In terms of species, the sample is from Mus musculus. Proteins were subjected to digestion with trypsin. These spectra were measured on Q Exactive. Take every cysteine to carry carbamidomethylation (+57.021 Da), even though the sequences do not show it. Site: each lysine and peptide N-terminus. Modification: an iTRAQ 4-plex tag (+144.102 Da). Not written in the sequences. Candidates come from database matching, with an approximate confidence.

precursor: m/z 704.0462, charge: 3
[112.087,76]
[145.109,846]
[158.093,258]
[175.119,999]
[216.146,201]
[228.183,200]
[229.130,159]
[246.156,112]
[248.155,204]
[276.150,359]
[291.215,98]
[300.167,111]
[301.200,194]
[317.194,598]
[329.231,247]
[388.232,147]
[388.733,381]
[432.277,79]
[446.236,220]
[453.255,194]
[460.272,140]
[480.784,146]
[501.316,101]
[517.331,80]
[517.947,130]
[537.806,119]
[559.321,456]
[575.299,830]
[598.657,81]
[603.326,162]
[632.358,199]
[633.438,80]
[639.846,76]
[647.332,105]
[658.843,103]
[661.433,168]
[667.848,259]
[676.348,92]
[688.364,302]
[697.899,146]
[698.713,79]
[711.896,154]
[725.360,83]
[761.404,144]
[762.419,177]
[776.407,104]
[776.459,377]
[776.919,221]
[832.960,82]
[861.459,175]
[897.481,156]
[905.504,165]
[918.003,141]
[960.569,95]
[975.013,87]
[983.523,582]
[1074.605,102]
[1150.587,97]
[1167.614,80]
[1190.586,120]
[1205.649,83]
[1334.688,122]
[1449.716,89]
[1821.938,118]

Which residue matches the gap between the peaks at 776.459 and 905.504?
Gap 129.045: glutamate (E), residue mass 129.043.

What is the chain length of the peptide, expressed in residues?
The peptide is 14 residues long.

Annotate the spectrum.
- y1 +R, 175.119
- y2 +A, 246.156
- y3 +A, 317.194
- y4 +E, 446.236
- y5 +I, 559.321
- y6 +E, 688.364
- y7 +K, 960.569
- y7²⁺, 480.784
- y8 +N, 1074.605
- y8²⁺, 537.806
- y9 +M, 1205.649
- y9²⁺, 603.326
- y10 +E, 1334.688
- y10²⁺, 667.848
- y11 +D, 1449.716
- y11²⁺, 725.360
- y12²⁺ +K, 861.459
- y13²⁺ +L, 918.003
- b1 +M, 276.150
- b3 +LK, 661.433
- b4 +D, 776.459
- b4²⁺, 388.733
- b5 +E, 905.504
- b5²⁺, 453.255
- b7 +MN, 1150.587
- b8²⁺ +K, 711.896
- b10²⁺ +EI, 832.960
- b11²⁺ +E, 897.481
- y1-NH3, 158.093
- y2-NH3, 229.130
- y3-NH3, 300.167
- y10-H2O²⁺, 658.843
- a1, 248.155
- a3, 633.438
- internal KD, 388.232
- internal LKD, 501.316
- internal EMNK, 647.332
- imm R-NH3, 112.087
- cleaved tag, 145.109

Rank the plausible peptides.
* MLKDEMNKEIEAAR	very high